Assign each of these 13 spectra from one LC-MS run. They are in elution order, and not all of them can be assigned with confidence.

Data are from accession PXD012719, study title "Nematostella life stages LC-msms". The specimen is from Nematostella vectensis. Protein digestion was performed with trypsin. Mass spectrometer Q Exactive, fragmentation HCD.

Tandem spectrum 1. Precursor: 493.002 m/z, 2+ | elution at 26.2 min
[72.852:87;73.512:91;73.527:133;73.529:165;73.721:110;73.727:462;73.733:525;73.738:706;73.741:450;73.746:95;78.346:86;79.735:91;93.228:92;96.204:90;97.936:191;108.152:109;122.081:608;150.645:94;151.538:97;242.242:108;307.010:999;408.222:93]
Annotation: -
Suggested sequence: not identified

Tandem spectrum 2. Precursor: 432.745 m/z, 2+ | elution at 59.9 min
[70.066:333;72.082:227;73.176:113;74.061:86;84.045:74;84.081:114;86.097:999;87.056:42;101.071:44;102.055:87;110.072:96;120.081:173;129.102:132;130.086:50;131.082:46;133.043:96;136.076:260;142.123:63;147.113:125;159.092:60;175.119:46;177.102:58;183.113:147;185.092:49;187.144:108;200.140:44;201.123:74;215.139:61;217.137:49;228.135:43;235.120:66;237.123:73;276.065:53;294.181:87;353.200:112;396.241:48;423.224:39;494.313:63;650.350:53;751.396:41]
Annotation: 74.061 -> imm T, 84.045 -> imm E-H2O, 84.081 -> imm K-NH3, 86.097 -> imm L/I, 87.056 -> imm N, 102.055 -> imm E, 120.081 -> imm F, 129.102 -> y1-H2O, 130.086 -> y1-NH3, 147.113 -> y1, 187.144 -> a2, 215.139 -> b2, 294.181 -> y2, 423.224 -> y3, 650.350 -> y5, 751.396 -> y6
Suggested sequence: LTNIEFK 0.80

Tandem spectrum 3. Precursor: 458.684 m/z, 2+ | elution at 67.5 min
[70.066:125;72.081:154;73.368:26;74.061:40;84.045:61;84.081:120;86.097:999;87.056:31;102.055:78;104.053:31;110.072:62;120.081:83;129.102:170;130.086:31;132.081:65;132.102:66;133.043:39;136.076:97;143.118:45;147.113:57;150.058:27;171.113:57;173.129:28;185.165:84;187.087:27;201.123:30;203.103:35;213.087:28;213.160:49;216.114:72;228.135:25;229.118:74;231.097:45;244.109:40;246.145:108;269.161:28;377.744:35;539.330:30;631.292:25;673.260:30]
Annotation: -
Suggested sequence: no confident match

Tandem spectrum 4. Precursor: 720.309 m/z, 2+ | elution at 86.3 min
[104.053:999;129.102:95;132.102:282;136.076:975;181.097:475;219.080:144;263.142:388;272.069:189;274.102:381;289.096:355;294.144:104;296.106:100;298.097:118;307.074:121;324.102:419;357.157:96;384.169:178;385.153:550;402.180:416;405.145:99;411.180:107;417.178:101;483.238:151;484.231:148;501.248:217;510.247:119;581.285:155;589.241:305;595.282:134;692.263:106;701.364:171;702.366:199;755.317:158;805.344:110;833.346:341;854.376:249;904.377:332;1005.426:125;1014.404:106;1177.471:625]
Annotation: -
Suggested sequence: none found

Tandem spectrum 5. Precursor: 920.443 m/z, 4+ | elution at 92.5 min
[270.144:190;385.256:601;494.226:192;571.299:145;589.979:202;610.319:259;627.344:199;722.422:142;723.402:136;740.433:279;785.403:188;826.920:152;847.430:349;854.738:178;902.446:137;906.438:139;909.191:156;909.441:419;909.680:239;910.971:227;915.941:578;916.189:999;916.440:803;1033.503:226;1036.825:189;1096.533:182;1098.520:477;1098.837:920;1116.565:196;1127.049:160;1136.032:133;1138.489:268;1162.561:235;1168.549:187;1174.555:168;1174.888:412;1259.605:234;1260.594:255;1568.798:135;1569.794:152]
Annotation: -
Suggested sequence: no peptide assigned

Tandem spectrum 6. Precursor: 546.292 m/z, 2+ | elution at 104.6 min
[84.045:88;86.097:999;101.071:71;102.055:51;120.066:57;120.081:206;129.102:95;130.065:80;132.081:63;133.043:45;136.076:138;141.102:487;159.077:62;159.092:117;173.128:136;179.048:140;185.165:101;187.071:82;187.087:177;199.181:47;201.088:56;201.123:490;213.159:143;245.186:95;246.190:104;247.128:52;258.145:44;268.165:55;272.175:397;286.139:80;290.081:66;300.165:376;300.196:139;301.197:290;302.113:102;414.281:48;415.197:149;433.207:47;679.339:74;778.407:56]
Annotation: 84.045 -> imm E-H2O, 86.097 -> imm L/I, 102.055 -> a1, 120.081 -> imm F, 201.088 -> b2, 679.339 -> y5, 778.407 -> y6
Suggested sequence: EAIVDELFR 0.40

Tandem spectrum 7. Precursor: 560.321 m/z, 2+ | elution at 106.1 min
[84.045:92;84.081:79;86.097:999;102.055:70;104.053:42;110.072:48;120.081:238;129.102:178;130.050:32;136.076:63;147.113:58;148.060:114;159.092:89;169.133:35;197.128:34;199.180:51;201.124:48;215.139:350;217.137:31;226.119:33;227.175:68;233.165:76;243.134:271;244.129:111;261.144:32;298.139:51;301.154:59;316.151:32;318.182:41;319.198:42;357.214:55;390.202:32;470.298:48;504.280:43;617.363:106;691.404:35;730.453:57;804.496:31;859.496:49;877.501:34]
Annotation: 84.081 -> imm K-NH3, 86.097 -> imm L/I, 120.081 -> imm F, 129.102 -> y1-H2O, 147.113 -> y1, 199.180 -> int. II-CO, 201.124 -> int. SI, 227.175 -> int. II, 244.129 -> y2-NH3, 298.139 -> b3-H2O, 316.151 -> b3, 318.182 -> int. VFA, 804.496 -> y7, 859.496 -> b8
Suggested sequence: DSIILVFANK 0.40

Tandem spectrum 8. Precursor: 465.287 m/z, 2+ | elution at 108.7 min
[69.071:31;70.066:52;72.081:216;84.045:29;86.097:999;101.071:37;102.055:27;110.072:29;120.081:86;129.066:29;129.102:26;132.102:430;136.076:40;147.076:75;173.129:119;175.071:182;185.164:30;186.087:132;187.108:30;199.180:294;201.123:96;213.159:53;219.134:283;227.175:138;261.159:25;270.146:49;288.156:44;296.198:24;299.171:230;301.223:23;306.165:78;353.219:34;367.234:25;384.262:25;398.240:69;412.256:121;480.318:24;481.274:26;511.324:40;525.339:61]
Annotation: -
Suggested sequence: unknown

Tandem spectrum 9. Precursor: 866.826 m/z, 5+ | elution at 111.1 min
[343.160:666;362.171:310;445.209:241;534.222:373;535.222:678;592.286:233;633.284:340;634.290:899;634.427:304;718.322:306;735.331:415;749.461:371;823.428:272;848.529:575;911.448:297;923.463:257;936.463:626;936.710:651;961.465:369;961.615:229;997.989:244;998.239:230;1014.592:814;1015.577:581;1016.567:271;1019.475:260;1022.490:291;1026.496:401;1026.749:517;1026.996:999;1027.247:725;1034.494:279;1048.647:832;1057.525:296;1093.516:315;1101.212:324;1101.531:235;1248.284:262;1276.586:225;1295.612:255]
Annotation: 343.160 -> b3, 362.171 -> int. DFV, 634.427 -> y5, 749.461 -> y6, 823.428 -> y14^2, 848.529 -> y7, 923.463 -> y24^3, 961.615 -> y8, 1048.647 -> y9
Suggested sequence: VQDFVTENVELC[+57.0215]QPDKIHIC[+57.0215]DGSPEENQSLVDFLVKK 0.60

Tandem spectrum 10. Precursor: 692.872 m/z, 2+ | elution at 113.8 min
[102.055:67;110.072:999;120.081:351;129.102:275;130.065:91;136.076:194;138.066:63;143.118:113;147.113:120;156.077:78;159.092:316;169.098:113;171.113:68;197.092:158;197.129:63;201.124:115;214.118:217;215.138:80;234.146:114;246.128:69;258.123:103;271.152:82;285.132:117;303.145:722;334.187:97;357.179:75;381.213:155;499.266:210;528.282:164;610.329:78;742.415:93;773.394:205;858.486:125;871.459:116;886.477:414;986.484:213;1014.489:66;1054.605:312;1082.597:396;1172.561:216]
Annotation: -
Suggested sequence: unassigned

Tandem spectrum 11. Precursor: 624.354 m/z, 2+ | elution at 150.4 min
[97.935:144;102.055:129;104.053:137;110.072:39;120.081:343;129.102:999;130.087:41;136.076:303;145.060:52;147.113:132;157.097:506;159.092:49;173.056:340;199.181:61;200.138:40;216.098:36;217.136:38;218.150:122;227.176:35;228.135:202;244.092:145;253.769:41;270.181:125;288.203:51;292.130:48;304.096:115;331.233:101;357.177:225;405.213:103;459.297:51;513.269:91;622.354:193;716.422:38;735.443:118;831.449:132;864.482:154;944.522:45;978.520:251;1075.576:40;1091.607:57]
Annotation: -
Suggested sequence: unknown

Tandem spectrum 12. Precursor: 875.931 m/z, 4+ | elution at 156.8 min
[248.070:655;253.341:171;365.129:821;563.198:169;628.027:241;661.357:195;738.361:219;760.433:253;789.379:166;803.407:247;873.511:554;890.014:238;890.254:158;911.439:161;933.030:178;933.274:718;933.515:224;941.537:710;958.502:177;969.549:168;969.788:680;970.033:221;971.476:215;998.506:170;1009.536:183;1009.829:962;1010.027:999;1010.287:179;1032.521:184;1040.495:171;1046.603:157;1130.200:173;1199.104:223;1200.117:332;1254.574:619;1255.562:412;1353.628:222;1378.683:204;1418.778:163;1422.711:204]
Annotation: 738.361 -> y5, 789.379 -> y12-NH3^2, 1199.104 -> y18^2, 1254.574 -> y9, 1353.628 -> y10
Suggested sequence: INWDELFSVPKDYWLQIVC[+57.0215]ENLHQYYK 0.60

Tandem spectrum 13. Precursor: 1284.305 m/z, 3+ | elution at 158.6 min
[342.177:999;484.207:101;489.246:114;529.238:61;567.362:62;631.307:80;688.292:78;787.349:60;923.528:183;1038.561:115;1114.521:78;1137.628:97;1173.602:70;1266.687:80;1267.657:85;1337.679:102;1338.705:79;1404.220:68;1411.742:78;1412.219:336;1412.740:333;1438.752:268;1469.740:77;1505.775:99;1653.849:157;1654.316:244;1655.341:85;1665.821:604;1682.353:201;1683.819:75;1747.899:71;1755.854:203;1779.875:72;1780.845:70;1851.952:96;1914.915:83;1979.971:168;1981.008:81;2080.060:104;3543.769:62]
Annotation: 342.177 -> b3, 484.207 -> int. PAEAD, 489.246 -> b4, 529.238 -> b5-NH3, 567.362 -> y5, 631.307 -> int. PEYQL, 923.528 -> y8, 1038.561 -> y9, 1137.628 -> y10, 1266.687 -> y11, 1411.742 -> y25^2, 1438.752 -> y13
Suggested sequence: NQVFGPAEADPEYQLIVEANNLTAEVDNEIGIIHK 0.90
Molecular formula: C170H264N44O58; Protein's organism: Nematostella vectensis